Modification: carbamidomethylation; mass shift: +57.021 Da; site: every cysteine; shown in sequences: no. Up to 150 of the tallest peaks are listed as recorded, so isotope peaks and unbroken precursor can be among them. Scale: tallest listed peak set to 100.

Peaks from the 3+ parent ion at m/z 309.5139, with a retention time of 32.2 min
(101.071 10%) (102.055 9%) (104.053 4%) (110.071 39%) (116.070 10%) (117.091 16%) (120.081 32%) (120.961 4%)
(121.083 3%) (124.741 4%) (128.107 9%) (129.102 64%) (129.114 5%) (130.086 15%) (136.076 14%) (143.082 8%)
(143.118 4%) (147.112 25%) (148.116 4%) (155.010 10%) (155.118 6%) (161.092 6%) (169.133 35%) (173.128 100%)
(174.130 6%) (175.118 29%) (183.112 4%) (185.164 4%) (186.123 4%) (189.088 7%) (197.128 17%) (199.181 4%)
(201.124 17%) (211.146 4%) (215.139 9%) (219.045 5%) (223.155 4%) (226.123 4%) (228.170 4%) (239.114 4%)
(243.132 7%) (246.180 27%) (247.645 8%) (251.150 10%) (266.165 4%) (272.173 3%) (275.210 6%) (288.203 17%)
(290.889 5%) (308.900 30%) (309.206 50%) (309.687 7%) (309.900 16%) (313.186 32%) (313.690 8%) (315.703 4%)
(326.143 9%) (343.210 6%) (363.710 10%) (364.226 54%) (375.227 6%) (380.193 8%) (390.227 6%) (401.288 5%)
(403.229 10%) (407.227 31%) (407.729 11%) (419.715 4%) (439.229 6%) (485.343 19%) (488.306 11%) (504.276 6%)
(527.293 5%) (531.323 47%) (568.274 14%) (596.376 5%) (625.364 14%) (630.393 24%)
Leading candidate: LSTHIEVK
Confidence in the match: secure
Alternatives: none
Elemental formula: C41H71N11O13
Calculated monoisotopic mass: 925.5233 Da
Precursor mass error: -3.7 ppm
Explained intensity: 42%
Bonds covered: 7 of 7
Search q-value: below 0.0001
Source protein: Proteasome adapter and scaffold protein ECM29 (Ecpas, A0A9J7JAL6)
Peak assignments:
102.055 Imm-E
110.071 Imm-H
129.102 y1-H2O
130.086 y1-NH3
147.112 y1
148.116 y1 isotope
173.128 a2
174.130 a2 isotope
183.112 b2-H2O
201.124 b2
228.170 y2-H2O
246.180 y2
313.186 y5++
313.690 y5++ isotope
326.143 int. STH
363.710 y6++
375.227 y3
380.193 int. HIE
407.227 y7++
407.729 y7++ isotope
439.229 b4
488.306 y4
625.364 y5

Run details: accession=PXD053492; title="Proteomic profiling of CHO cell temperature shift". Species of origin: Cricetulus griseus. Experimental condition: strain: CHO-K1 (monoclonal antibody producing); material: cells; medium: SFM-II; treatment: 37 °C (no shift). The peptides result from digestion with trypsin. Tandem mass spectra were obtained on Orbitrap Eclipse by means of HCD fragmentation.